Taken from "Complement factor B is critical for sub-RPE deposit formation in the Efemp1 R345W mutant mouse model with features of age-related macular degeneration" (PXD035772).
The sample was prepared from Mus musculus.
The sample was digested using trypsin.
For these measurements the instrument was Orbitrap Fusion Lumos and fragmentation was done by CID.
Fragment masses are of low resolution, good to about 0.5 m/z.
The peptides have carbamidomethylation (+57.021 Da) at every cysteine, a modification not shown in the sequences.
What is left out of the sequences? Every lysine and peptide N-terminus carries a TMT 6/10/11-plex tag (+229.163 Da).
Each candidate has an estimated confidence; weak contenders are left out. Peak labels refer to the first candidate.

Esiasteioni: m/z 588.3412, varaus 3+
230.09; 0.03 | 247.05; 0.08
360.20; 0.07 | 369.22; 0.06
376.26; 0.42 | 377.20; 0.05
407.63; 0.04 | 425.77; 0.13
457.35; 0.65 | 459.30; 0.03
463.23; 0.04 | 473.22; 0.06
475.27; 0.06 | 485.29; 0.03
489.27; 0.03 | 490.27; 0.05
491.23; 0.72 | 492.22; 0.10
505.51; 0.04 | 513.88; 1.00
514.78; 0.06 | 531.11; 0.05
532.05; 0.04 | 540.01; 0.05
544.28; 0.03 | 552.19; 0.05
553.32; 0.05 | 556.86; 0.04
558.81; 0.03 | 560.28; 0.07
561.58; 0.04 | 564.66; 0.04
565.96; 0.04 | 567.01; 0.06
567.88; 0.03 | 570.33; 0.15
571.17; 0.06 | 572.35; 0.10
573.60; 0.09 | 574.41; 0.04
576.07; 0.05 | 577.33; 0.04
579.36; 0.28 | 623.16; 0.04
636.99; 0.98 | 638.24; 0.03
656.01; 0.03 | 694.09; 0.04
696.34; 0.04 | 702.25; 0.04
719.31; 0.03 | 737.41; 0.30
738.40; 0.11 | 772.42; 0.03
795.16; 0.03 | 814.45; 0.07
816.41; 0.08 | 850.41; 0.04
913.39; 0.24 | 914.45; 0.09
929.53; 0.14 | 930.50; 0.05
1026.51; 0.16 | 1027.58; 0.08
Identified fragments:
mz,ion
513.88,b7^2+
636.99,b9^2+
491.23,y2
457.35,b6^2+ or b2
376.26,y1
737.41,y4
913.39,b6
1026.51,b7
425.77,y5^2+
738.40,y4 isotope
492.22,y2 isotope
572.35,y3-18
914.45,b6 isotope
1027.58,b7 isotope
814.45,b5
369.22,y4^2+
473.22,y2-18
475.27,y6^2+
553.32,b3-18
377.20,y1 isotope
407.63,b5^2+
850.41,y5
Possible identities:
* NINDQVLFVDK: 99%
Modifications: only the fixed ones; Calculated monoisotopic mass: 1762.0031 Da; Mass error: -0.7 ppm; Cleavages seen: 5 of 10; Protein match: Interleukin-18 (Il18, P70380); Residues: 49-59; Taxon: Mus musculus; Measured neutral mass: 1762.002 Da; Residues the ladder does not order: N1-Q5, F8-V9